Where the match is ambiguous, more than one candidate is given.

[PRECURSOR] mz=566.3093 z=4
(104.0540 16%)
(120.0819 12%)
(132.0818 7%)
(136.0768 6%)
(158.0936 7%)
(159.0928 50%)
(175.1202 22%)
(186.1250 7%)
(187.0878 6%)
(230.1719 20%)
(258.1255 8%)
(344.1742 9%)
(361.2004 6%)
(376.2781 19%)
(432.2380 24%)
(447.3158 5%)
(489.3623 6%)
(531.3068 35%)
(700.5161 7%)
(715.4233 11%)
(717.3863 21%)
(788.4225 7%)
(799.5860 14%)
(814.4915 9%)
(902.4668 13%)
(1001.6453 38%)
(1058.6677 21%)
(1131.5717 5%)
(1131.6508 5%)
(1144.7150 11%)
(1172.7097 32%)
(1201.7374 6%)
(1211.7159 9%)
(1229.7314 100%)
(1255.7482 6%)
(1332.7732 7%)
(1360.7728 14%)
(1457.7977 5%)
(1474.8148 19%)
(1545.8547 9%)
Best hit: [TMT6plex]-K[TMT6plex]IVSDGNGMNAWVAWR, 99%
Modifications: a TMT 6/10/11-plex tag on the N-terminus and a TMT 6/10/11-plex tag on K1 | Molecular formula: C96[13C]8H162N26[15N]2O26S | Intensity explained: 84% | Cleavages seen: 13 of 15 | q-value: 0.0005 | Organism: Gallus gallus
Matched peaks:
- imm. M, 104.0540
- y1-NH3, 158.0936
- imm. W, 159.0928
- y1, 175.1202
- intact tag, 230.1719
- int AW, 258.1255
- y2-NH3, 344.1742
- y2, 361.2004
- y3, 432.2380
- y4, 531.3068
- b2, 700.5161
- y5, 717.3863
- y6, 788.4225
- b3, 799.5860
- y7, 902.4668
- b5, 1001.6453
- b6, 1058.6677
- a7, 1144.7150
- b7, 1172.7097
- a8, 1201.7374
- b8-H2O, 1211.7159
- b8, 1229.7314
- a9, 1332.7732
- b9, 1360.7728
- b10-NH3, 1457.7977
- b10, 1474.8148
- b11, 1545.8547

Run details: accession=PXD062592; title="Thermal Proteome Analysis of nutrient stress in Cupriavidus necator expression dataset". The sample was sourced from Cupriavidus necator H16. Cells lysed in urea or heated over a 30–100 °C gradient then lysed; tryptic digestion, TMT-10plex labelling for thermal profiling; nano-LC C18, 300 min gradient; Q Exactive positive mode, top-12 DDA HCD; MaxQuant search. The sample: strain: H16; material: cells. Cleaved with trypsin. The instrument used was Q Exactive. The software merged each recognised isotope cluster into one peak at charge 1.